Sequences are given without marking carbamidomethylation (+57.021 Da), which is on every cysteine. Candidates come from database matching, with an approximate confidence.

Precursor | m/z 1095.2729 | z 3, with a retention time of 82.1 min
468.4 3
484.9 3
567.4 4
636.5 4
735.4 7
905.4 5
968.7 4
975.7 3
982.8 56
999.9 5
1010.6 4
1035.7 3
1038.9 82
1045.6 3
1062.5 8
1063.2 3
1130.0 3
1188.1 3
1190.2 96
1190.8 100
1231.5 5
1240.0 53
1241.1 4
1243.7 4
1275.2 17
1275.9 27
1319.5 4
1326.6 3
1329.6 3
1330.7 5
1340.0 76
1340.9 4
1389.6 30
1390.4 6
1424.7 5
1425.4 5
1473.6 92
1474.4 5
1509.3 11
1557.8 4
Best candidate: VAPAPAVEAVPAAAAVAAAPVGTFTDIPISNIRR [90%]
Monoisotopic mass: 3282.8088 Da; Mass error: -3.6 ppm; Matched intensity: 72%; Backbone bonds with an ion: 11 of 33; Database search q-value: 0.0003; From protein: Acetyltransferase component of pyruvate dehydrogenase complex (DLAT, A0A8V0ZWH3); Precursor neutral mass: 3282.797 Da; Order not fixed by the main ion series: P11-D26, I27-R34
Labelled peaks:
mz,ion
1190.2,y24^2+
1473.6,y30^2+
1038.9,y32^3+
1340.0,y27^2+
982.8,y30^3+
1240.0,y25^2+
1389.6,y28^2+
1275.2,y26^2+
1509.3,y31^2+
1062.5,y33^3+
735.4,b8
1424.7,y29^2+
905.4,b10
1330.7,y27-H2O^2+
1045.6,a12
484.9,y8^2+

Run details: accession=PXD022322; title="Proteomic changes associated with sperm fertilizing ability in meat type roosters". The analysed material came from Gallus gallus. Conditions of this sample: material: spermatozoa. The proteins underwent trypsin digestion. For these measurements the instrument was LTQ Orbitrap Velos. Fragment m/z values are accurate only to about 0.5.